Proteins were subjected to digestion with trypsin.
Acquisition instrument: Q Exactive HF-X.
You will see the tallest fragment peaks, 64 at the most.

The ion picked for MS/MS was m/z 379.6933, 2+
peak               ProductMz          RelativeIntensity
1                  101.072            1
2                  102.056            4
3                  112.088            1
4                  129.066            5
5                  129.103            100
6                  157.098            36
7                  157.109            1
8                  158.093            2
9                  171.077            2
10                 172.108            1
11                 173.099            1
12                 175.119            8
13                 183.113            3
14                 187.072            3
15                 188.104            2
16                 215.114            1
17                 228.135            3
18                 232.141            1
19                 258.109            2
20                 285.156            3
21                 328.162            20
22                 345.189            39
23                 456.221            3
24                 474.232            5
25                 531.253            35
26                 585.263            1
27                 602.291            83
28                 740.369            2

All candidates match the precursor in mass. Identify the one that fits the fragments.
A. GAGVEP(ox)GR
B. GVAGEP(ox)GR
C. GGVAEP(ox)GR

Answer: B

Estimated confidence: probable
Fragment annotation: y1 (175.119); y2 (232.141); y3 (345.189); y4 (474.232); y5 (531.253); y6 (602.291); b2 (157.098); b3 (228.135); b4 (285.156); y1-18 (157.109); y1-17 (158.093); y2-17 (215.114); y3-17 (328.162); y4-18 (456.221); y6-17 (585.263); a2 (129.103); int. AG-28 (101.072); int. AG (129.066); int. P(ox)G (171.077); int. GE (187.072); int. AGE (258.109); immonium E (102.056); immonium R-17 (112.088)